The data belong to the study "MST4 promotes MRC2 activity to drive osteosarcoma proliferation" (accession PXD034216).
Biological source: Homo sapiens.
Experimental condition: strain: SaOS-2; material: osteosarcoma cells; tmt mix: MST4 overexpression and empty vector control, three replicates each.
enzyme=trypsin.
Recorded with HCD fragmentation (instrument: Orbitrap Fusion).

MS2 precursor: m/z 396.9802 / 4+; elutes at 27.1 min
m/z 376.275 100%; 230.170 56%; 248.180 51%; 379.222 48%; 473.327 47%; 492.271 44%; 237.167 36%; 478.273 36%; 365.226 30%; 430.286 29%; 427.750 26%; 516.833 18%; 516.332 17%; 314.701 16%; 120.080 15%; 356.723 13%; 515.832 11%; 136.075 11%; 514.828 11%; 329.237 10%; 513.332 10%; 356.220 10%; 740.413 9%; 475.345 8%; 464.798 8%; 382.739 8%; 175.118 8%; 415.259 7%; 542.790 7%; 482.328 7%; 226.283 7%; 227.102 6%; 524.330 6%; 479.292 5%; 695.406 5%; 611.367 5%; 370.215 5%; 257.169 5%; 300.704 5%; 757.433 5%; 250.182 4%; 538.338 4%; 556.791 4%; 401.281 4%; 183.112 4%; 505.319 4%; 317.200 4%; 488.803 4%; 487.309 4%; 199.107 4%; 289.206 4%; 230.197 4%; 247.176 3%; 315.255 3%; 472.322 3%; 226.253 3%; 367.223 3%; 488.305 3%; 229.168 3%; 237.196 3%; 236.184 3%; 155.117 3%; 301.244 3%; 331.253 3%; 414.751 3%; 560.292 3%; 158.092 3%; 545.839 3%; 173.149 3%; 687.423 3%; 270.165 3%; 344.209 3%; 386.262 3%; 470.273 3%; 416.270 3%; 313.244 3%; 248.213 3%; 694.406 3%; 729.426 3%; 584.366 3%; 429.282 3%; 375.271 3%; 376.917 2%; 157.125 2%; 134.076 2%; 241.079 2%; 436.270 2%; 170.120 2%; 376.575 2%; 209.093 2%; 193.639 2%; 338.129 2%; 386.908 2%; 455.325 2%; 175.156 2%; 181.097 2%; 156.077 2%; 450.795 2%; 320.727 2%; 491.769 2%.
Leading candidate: (tmt)-RLEEPEEPK(tmt)
Est. probability: 99%
Not ruled out: -
Mods: a TMT 6/10/11-plex tag on the N-terminus and a TMT 6/10/11-plex tag on K9
Calculated mass: 1583.8925 Da
Precursor mass error: -0.5 ppm
Share of listed intensity explained: 44%
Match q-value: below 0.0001
Protein's organism: Homo sapiens
Observed mass: 1583.892 Da
Order not shown by the fragments: none
Ion assignments:
mz,ion
376.275,y1
473.327,y2
237.167,y2^2
193.639,b1^2
250.182,b2^2
314.701,b3^2
757.433,b4
379.222,b4^2
427.750,b5^2
492.271,b6^2
556.791,b7^2
584.366,y3-H2O
482.328,b2-NH3
611.367,b3-NH3
740.413,b4-NH3
370.215,b4-H2O^2
230.170,tag ion